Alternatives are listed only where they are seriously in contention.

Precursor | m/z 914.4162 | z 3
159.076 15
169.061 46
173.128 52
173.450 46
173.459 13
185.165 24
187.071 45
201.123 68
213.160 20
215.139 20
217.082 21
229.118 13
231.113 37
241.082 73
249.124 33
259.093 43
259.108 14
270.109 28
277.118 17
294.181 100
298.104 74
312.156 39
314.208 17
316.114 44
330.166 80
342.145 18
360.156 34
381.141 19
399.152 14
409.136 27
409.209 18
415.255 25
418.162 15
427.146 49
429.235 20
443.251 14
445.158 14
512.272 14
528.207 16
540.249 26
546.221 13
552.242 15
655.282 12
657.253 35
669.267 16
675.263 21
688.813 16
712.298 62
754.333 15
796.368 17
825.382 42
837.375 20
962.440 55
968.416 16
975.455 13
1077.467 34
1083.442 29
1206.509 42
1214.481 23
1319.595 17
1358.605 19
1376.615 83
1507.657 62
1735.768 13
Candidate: EGEEFTVLTDIMGLEDHLGDMDFK [99%]
Molecular formula: C119H181N27O43S2
Precursor error: +0.7 ppm
Bond coverage: 17 of 23
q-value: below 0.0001
Observed mass: 2740.227 Da
Assigned peaks: a2 at 159.076, b2-H2O at 169.061, internal TV-CO at 173.128, internal VL-CO at 185.165, b2 at 187.071, internal TV at 201.123, internal VL at 213.160, internal LT at 215.139, internal TD at 217.082, internal DI at 229.118, internal FT-H2O at 231.113, internal EE-H2O at 241.082, internal FT at 249.124, internal EE at 259.093, internal EF-H2O at 259.108, internal EF at 277.118, y2 at 294.181, b3-H2O at 298.104, internal LTD-H2O at 312.156, internal TVL at 314.208, b3 at 316.114, internal LTD at 330.166, y3 at 409.209, internal TVLT at 415.255, b4-H2O at 427.146, internal VLTD at 429.235, internal LTDI at 443.251, b4 at 445.158, y4 at 540.249, y5 at 655.282, b6-H2O at 675.263, y12^2 at 688.813, y6 at 712.298, y13^2 at 754.333, y7 at 825.382, y8 at 962.440, y17^2 at 975.455, y9 at 1077.467, y10 at 1206.509, y11 at 1319.595, y12-H2O at 1358.605, y12 at 1376.615, y13 at 1507.657, y15 at 1735.768

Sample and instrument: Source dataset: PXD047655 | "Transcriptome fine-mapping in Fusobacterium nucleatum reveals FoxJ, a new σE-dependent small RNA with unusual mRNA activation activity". Species: Fusobacterium nucleatum subsp. nucleatum ATCC 23726. Sample conditions: strain: ATCC 23726; material: cells; genome: NZ_CP028109.1. Enzyme: trypsin. The measurements used Orbitrap Fusion as the mass spectrometer and HCD for fragmentation.